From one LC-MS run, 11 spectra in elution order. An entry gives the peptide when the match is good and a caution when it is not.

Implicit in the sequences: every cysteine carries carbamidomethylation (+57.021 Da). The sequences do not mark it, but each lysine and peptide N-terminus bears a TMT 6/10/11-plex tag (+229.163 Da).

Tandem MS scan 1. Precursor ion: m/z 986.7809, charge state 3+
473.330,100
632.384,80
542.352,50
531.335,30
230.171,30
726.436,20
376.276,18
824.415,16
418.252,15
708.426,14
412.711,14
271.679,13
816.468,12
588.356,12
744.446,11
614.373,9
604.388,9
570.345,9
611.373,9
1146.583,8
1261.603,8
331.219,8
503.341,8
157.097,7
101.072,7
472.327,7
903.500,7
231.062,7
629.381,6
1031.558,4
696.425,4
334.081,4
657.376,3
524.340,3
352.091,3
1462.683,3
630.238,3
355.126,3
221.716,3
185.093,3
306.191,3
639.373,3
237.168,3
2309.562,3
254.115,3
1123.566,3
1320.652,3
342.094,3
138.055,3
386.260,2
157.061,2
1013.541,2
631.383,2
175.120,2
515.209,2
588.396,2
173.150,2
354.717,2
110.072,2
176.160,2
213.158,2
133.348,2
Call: TSLTPSSQDDSNQEDDGQPSS(+79.97)PK
Probability correct: 99%
Elemental formula: C111[13C]8H191N30[15N]2O53P | Calculated mass: 2957.3181 Da | Precursor error: +0.9 ppm | From protein: Ribosomal protein S6 kinase delta-1 (Rps6kc1, Q8BLK9) | Species: Mus musculus
Marked peaks:
y2 473.330
b4 632.384
y3-H3PO4 542.352
b3 531.335
intact tag 230.171
y5-H3PO4 726.436
y1 376.276
y5 824.415
b2 418.252
y5²⁺ 412.711
y3-H3PO4²⁺ 271.679
b6 816.468
b4-H2O 614.373
a4 604.388
b9 1146.583
b10 1261.603
b1 331.219
a3 503.341
internal PS-CO 157.097
imm Q 101.072
b7 903.500
internal DD 231.062
y4-H3PO4 629.381
b8 1031.558
internal PSS(+79.97)-H2O 334.081
internal PSS(+79.97) 352.091
b12 1462.683
internal PSSQDD 630.238
internal PS 185.093
y2²⁺ 237.168
b8-H2O 1013.541
internal PSSQD 515.209

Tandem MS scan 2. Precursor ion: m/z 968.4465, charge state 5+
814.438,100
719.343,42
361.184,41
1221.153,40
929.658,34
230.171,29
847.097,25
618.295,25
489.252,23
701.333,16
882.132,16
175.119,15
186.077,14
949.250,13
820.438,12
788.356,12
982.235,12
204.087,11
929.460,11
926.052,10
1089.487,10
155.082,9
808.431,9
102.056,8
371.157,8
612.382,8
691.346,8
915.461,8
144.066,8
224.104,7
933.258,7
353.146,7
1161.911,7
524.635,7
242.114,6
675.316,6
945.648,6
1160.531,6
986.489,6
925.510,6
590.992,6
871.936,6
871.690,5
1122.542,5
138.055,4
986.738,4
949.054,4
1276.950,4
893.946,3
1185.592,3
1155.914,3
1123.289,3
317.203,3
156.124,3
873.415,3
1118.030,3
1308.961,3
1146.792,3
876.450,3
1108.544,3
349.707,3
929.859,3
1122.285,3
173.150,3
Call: SGDETPGSEAPGDKAVEEQGDDQDS(+79.97)EKS(+79.97)KPAGSDGER
Probability correct: 85%
Competing matches: something unlisted (15%)
Elemental formula: C180[13C]16H315N49[15N]4O84P2 | Calculated mass: 4837.1900 Da | Precursor error: +1.3 ppm | From protein: Heterogeneous nuclear ribonucleoprotein U-like protein 2 (Hnrnpul2, Q00PI9) | Species: Mus musculus
Marked peaks:
b5 719.343
y3 361.184
intact tag 230.171
b4 618.295
b3 489.252
b5-H2O 701.333
y1 175.119
y8 788.356
b15²⁺ 929.460
b9 1089.487
imm E 102.056
internal PGSE 371.157
a5 691.346
internal PGS-H2O 224.104
internal PGS 242.114
b10 1160.531
b14²⁺ 893.946
b1 317.203
b7 873.415

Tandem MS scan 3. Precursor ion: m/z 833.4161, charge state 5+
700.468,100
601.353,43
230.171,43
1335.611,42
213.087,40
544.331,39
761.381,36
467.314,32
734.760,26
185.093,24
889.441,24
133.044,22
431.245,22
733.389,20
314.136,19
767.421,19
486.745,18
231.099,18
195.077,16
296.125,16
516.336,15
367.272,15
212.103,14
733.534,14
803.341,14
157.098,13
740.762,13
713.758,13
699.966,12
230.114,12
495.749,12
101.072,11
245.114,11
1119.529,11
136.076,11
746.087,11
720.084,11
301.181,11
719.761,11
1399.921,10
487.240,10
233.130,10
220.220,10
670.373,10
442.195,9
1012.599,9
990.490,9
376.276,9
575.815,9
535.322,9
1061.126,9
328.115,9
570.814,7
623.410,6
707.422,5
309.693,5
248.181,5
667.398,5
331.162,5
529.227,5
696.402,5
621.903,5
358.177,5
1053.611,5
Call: GGSLGCQTETDPDTQS(+79.97)PPYM(+15.99)GATSPPKDKK
Probability correct: 45%
Competing matches: GGSLGCQTETDPDTQSPPYM(+15.99)GATS(+79.97)PPKDKK (20%); GGSLGCQTETDPDTQSPPY(+79.97)M(+15.99)GATSPPKDKK (10%); GGSLGCQTETDPDT(+79.97)QSPPYM(+15.99)GATSPPKDKK (5%); something unlisted (20%)
From protein: Protein piccolo (Pclo, Q9QYX7) | Species: Mus musculus
Marked peaks (first sequence):
y6²⁺ 700.468
b5 601.353
intact tag 230.171
b11 1335.611
internal DP 213.087
b4 544.331
b6 761.381
y6³⁺ 467.314
internal SP 185.093
b7 889.441
imm C(cam) 133.044
b3 431.245
a6 733.389
internal TDP 314.136
internal TE 231.099
internal TDP-H2O 296.125
a4 516.336
y2²⁺ 367.272
internal QT-H2O 212.103
y2 733.534
internal SP-CO 157.098
y14³⁺ 740.762
internal QT 230.114
imm Q 101.072
b9 1119.529
imm Y 136.076
y6 1399.921
internal PDTQ 442.195
b8 990.490
y1 376.276
internal DPD 328.115
internal PPKD 667.398
internal PPY 358.177

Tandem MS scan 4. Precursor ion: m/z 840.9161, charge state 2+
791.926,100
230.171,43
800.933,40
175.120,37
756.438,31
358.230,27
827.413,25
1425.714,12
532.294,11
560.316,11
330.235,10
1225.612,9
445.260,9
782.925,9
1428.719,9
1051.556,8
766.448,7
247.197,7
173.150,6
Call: QSSPES(+79.97)PVSGLQR
Probability correct: 98%
Elemental formula: C64[13C]4H115N19[15N]O27P | Calculated mass: 1679.8083 Da | Precursor error: +5.6 ppm | From protein: Interleukin-1 receptor-associated kinase 1 (Irak1, B1AUW6) | Species: Mus musculus
Marked peaks:
precursor-H3PO4²⁺ 791.926
intact tag 230.171
y1 175.120
y7 756.438
b1 358.230
b6-H3PO4 827.413
b3 532.294
y5 560.316
a1 330.235
y12-H3PO4 1225.612
b2 445.260
y10-H3PO4 1051.556

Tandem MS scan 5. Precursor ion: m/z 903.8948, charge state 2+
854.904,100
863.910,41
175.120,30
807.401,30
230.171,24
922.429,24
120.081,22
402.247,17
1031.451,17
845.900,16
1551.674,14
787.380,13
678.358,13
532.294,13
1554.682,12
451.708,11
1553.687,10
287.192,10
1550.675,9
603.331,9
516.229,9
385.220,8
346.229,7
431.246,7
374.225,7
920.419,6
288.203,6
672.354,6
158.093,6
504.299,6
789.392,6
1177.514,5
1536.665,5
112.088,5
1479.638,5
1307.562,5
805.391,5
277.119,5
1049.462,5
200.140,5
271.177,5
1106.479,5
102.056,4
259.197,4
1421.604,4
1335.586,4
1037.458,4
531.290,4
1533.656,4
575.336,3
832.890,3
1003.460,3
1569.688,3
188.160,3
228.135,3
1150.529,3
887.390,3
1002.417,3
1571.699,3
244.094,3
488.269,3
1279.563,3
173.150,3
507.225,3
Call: GSGTAS(+79.97)DDEFENLR
Probability correct: 99%
Elemental formula: C68[13C]4H113N19[15N]O32P | Calculated mass: 1805.7672 Da | Precursor error: +4.3 ppm | From protein: E3 ubiquitin-protein ligase HUWE1 (Huwe1, Q7TMY8) | Species: Mus musculus
Marked peaks:
precursor-H3PO4²⁺ 854.904
y1 175.120
y6 807.401
intact tag 230.171
y7 922.429
imm F 120.081
y3 402.247
b9-H3PO4 1031.451
b7-H3PO4 787.380
y5 678.358
b4 532.294
b1 287.192
b5 603.331
y3-NH3 385.220
a2 346.229
b3 431.246
b2 374.225
y2 288.203
b6-H3PO4 672.354
y1-NH3 158.093
a4 504.299
y6-H2O 789.392
y10-H3PO4 1177.514
imm R-NH3 112.088
b11-H3PO4 1307.562
internal EF 277.119
internal NL-CO 200.140
y2-NH3 271.177
y9-H3PO4 1106.479
imm E 102.056
a1 259.197
b12-H3PO4 1421.604
y12-H3PO4 1335.586
y8 1037.458
y4 531.290
a5 575.336
internal NL 228.135
internal EN 244.094

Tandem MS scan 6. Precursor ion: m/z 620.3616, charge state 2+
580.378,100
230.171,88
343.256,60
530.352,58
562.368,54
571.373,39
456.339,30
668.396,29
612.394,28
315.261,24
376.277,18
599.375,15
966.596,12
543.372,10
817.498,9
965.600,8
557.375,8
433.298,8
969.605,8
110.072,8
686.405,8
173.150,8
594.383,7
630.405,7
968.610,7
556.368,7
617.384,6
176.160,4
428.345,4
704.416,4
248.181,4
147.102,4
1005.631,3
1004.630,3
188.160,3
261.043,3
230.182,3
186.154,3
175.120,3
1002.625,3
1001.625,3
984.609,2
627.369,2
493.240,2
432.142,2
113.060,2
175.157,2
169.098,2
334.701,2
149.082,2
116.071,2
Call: LLSS(+79.97)PGK
Probability correct: 95%
Elemental formula: C47[13C]8H97N10[15N]2O17P | Calculated mass: 1238.7041 Da | Precursor error: +3.6 ppm | From protein: Electroneutral sodium bicarbonate exchanger 1 (Slc4a8, Q8JZR6) | Species: Mus musculus
Marked peaks:
intact tag 230.171
b1 343.256
y3 530.352
precursor-H3PO4²⁺ 571.373
b2 456.339
b4-H3PO4 612.394
a1 315.261
y1 376.277
y4-H3PO4 599.375
b3 543.372
y2 433.298
y5-H3PO4 686.405
a2 428.345

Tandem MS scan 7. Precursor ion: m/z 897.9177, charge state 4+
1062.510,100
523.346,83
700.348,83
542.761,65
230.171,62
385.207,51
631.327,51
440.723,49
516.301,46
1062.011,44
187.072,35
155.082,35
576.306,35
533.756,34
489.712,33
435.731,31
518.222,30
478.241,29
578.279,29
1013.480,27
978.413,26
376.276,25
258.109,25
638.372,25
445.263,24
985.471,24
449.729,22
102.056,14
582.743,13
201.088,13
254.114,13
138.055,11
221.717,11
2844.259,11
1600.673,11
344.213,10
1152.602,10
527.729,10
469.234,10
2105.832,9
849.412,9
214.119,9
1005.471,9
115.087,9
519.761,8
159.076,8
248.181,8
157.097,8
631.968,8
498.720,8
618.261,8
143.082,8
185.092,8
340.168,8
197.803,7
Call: NTADS(+79.97)PTGEAAAAPGPSSSACLDAGRNDDFK
Probability correct: 90%
Elemental formula: C139[13C]8H233N40[15N]2O58PS | Calculated mass: 3587.6241 Da | Precursor error: +4.9 ppm | From protein: NHS-like protein 2 (Nhsl2, B1AXH1) | Species: Mus musculus
Marked peaks:
y18²⁺ isotope 1062.510
y2 523.346
b5-H3PO4 700.348
intact tag 230.171
b4 631.327
b3 516.301
y18²⁺ 1062.011
y8²⁺ 576.306
y17²⁺ 1013.480
b7-H2O 978.413
y1 376.276
internal GEA 258.109
y3 638.372
b2 445.263
imm E 102.056
b1 344.213
y13²⁺ 849.412
internal AAA 214.119

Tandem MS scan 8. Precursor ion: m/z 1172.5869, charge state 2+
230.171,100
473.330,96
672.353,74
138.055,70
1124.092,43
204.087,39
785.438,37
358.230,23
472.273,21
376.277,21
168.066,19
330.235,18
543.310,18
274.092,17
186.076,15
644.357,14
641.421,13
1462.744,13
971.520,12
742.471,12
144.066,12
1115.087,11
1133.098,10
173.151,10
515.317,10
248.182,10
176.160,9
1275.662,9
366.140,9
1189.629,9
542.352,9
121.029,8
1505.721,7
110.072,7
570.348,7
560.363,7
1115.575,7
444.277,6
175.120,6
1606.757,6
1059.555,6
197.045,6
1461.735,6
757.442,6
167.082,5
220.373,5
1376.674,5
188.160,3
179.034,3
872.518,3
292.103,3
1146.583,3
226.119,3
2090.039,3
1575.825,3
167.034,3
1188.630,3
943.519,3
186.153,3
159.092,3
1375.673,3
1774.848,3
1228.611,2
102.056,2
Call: QNAEIWSSTEETVS(+79.97)PK
Probability correct: 80%
Competing matches: QNAEIWSSTEET(+79.97)VSPK (20%)
From protein: Sorbin and SH3 domain-containing protein 2 (Sorbs2, Q3UTJ2) | Species: Mus musculus
Marked peaks (first sequence):
intact tag 230.171
y2 473.330
b4 672.353
b5 785.438
b1 358.230
b2 472.273
y1 376.277
a1 330.235
b3 543.310
a4 644.357
y4-H3PO4 641.421
b6 971.520
y5-H3PO4 742.471
a3 515.317
y10-H3PO4 1275.662
y3-H3PO4 542.352
a2 444.277
y11-H3PO4 1461.735
a5 757.442
y9-H3PO4 1188.630
a6 943.519
imm W 159.092
b10 1375.673
b9-H2O 1228.611
imm E 102.056

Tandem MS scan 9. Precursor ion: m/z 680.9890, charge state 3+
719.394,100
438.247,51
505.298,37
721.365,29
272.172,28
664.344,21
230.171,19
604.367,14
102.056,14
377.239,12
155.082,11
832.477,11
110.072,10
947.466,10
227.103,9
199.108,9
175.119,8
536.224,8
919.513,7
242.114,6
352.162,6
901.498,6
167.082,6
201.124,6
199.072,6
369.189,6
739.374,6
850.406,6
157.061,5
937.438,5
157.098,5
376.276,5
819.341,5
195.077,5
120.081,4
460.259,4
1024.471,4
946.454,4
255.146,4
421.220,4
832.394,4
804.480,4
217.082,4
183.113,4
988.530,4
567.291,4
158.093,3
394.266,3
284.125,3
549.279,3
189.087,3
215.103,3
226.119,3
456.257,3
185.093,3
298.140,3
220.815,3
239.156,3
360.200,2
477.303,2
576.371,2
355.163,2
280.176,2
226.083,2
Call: FQVDISSSEGPEPS(+79.97)PR
Probability correct: 99%
Elemental formula: C82[13C]4H135N21[15N]O33P | Calculated mass: 2039.9404 Da | Precursor error: +2.3 ppm | From protein: Serine/threonine-protein kinase BRSK1 (Brsk1, Q5RJI5) | Species: Mus musculus
Marked peaks:
b4 719.394
y4-H3PO4 438.247
b2 505.298
y7-H3PO4 721.365
y2 272.172
y6-H3PO4 664.344
intact tag 230.171
b3 604.367
imm E 102.056
b1 377.239
internal GP 155.082
b5 832.477
internal PE 227.103
internal PE-CO 199.108
y1 175.119
y4 536.224
b6 919.513
b6-H2O 901.498
internal IS 201.124
internal SE-H2O 199.072
y8-H3PO4 850.406
y9-H3PO4 937.438
y7 819.341
imm F 120.081
y10-H3PO4 1024.471
y2-NH3 255.146
a5 804.480
internal SE 217.082
internal IS-H2O 183.113
b7-H2O 988.530
y5-H3PO4 567.291
y1-NH3 158.093
internal EGP 284.125
internal SE-CO 189.087
internal VD 215.103
a2 477.303
a3 576.371

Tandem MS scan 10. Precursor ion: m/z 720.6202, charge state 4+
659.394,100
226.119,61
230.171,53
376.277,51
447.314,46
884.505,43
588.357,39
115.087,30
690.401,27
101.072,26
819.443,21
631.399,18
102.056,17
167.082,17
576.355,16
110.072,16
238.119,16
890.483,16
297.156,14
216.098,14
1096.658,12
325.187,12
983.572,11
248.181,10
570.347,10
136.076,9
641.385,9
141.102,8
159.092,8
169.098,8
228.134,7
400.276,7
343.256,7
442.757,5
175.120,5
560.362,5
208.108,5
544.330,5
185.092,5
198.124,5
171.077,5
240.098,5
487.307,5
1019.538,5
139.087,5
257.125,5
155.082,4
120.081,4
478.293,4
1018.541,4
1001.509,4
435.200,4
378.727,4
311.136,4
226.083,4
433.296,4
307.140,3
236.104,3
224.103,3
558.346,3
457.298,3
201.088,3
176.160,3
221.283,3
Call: LGSTAPQVLNTSS(+79.97)PAQQAENEAK
Probability correct: 70%
Competing matches: LGSTAPQVLNTS(+79.97)SPAQQAENEAK (15%); LGSTAPQVLNT(+79.97)SSPAQQAENEAK (10%)
From protein: NSFL1 cofactor p47 (Nsfl1c, Q9CZ44) | Species: Mus musculus
Marked peaks (first sequence):
b5 659.394
internal PQ 226.119
intact tag 230.171
y1 376.277
y2 447.314
b7 884.505
b4 588.357
y4 690.401
imm Q 101.072
y5 819.443
a5 631.399
imm E 102.056
y3 576.355
y6 890.483
internal APQ 297.156
internal NT 216.098
b9 1096.658
internal PQV 325.187
b8 983.572
b4-H2O 570.347
b5-H2O 641.385
internal AP-CO 141.102
internal AP 169.098
internal QV 228.134
b2 400.276
b1 343.256
a4 560.362
internal PQ-CO 198.124
b3 487.307
y7 isotope 1019.538
internal QQ 257.125
y7 1018.541
y7-NH3 1001.509
y3-H2O 558.346
internal AE 201.088

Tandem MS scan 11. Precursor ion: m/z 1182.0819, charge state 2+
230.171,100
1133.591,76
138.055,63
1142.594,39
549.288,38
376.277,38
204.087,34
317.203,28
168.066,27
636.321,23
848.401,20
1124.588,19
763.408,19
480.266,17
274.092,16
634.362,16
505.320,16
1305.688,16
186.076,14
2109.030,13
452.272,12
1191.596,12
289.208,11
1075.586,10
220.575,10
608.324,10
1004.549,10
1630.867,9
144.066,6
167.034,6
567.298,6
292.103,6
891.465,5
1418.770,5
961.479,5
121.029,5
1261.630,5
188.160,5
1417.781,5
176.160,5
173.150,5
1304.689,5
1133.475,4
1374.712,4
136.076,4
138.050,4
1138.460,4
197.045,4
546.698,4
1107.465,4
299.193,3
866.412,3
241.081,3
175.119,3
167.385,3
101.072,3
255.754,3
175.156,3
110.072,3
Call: SYSS(+79.97)PDITQALQEEEK
Probability correct: 95%
Elemental formula: C93[13C]8H162N21[15N]2O39P | Calculated mass: 2362.1347 Da | Precursor error: +6.2 ppm | From protein: Ubiquitin carboxyl-terminal hydrolase 8 (Usp8, Q80U87) | Species: Mus musculus
Marked peaks:
intact tag 230.171
b3-H2O 549.288
y1 376.277
b1 317.203
b4-H3PO4 636.321
b6-H3PO4 848.401
y4 763.408
b2 480.266
y3 634.362
y2 505.320
a2 452.272
a1 289.208
y7 1075.586
y6 1004.549
b3 567.298
y5 891.465
b7-H3PO4 961.479
b10-H3PO4 1261.630
y10 1417.781
y9 1304.689
b11-H3PO4 1374.712
imm Y 136.076
imm Q 101.072

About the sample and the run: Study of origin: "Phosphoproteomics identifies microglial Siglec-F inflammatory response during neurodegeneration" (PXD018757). Sample from Mus musculus. Sample details: method: TMT labelled, phosphopeptide enrichment, LC-MS/MS. Proteins were proteolysed with trypsin. Fragmentation method: HCD.